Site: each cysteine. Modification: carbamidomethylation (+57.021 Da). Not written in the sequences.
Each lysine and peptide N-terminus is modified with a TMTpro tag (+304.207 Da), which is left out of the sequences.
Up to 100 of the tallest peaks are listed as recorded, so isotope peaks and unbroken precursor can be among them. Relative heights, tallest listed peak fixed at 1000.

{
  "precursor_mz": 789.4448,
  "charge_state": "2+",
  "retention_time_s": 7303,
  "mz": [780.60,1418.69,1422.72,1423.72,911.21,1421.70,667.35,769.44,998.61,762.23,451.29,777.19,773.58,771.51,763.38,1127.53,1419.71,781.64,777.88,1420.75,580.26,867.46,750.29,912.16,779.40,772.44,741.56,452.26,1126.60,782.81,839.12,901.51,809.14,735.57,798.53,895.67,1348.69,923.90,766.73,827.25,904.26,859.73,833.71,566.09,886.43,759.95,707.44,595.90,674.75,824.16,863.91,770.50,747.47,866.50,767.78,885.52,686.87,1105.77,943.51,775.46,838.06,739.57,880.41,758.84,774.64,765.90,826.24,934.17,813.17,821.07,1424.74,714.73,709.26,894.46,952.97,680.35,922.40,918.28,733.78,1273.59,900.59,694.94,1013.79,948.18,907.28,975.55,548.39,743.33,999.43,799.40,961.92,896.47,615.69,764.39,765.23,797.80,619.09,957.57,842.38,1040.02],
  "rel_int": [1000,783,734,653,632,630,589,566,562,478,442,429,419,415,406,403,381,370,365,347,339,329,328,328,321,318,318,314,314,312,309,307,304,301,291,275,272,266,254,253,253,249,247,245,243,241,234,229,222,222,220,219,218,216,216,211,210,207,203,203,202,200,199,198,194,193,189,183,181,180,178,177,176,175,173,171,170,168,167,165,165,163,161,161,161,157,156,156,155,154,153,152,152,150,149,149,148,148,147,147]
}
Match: FQSLMSEK (0.98)
Mods: only the fixed ones | Molecular formula: C58[13C]14H118N12[15N]4O20S | Precursor error: -1.9 ppm | Matched intensity: 18% | Backbone bonds with an ion: 4 of 7 | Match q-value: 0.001 | Source protein: Golgin subfamily B member 1 (GOLGB1, Q14789) | Species: Homo sapiens | Order not fixed by the main ion series: S3-L4, M5-E7
Ions assigned: y1 (451.29) | y4 (798.53) | y6 (998.61) | y7 (1126.60) | b7 (1127.53) | y2 or b2 (580.26) | y3 or b3 (667.35) | b5-NH3 or y5-NH3 (894.46) | y5 or b5 (911.21) | prec-H2O(2+) (780.60) | y4 M+1 (799.40) | y6 M+1 (999.43)

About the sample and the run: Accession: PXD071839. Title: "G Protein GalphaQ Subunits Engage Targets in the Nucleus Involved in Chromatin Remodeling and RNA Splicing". Derived from Homo sapiens. Digest: trypsin. For these measurements the instrument was Orbitrap Fusion and fragmentation was done by CID. Fragment m/z values are accurate only to about 0.5.